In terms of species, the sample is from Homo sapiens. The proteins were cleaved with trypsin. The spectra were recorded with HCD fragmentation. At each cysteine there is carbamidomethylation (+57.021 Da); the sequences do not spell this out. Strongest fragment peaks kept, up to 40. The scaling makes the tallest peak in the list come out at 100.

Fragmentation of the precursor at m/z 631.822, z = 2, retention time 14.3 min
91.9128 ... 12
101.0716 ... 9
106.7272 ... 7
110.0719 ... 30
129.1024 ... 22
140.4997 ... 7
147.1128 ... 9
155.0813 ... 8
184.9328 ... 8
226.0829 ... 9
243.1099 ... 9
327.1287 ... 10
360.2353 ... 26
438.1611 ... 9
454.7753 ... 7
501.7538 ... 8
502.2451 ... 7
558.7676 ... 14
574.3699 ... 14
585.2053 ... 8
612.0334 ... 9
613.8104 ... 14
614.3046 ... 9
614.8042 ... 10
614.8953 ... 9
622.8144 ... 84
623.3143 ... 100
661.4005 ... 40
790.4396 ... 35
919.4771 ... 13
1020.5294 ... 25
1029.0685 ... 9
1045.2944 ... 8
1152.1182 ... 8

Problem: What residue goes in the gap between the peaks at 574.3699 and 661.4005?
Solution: The spacing comes out at 87.0306. That corresponds to serine (S), residue mass 87.0320.

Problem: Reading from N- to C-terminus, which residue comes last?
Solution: It is lysine (K).

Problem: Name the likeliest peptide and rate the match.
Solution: QNTEESTIGRK
Est. probability: 99%

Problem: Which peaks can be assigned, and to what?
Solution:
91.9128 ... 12 [?]
101.0716 ... 9 [a1]
106.7272 ... 7 [?]
110.0719 ... 30 [?]
129.1024 ... 22 [y1-H2O]
140.4997 ... 7 [?]
147.1128 ... 9 [y1]
155.0813 ... 8 [?]
184.9328 ... 8 [?]
226.0829 ... 9 [b2-NH3]
243.1099 ... 9 [b2]
327.1287 ... 10 [b3-NH3]
360.2353 ... 26 [y3]
438.1611 ... 9 [?]
454.7753 ... 7 [?]
501.7538 ... 8 [?]
502.2451 ... 7 [?]
558.7676 ... 14 [b10²⁺]
574.3699 ... 14 [y5]
585.2053 ... 8 [b5-NH3]
612.0334 ... 9 [?]
613.8104 ... 14 [?]
614.3046 ... 9 [?]
614.8042 ... 10 [?]
614.8953 ... 9 [?]
622.8144 ... 84 [precursor-H2O²⁺]
623.3143 ... 100 [precursor-NH3²⁺]
661.4005 ... 40 [y6]
790.4396 ... 35 [y7]
919.4771 ... 13 [y8]
1020.5294 ... 25 [y9]
1029.0685 ... 9 [?]
1045.2944 ... 8 [?]
1152.1182 ... 8 [?]

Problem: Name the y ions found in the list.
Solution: y1, y3, y5, y6, y7, y8 and y9.

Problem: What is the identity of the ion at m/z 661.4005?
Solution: Peak m/z 661.4005 -> y6: the last 6 residues (STIGRK), charge 1+.

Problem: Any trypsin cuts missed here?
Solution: Missed cleavage count: 1; located after R10.

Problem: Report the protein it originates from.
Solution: Zinc transporter ZIP10 (SLC39A10, Q9ULF5), residues 534 to 544.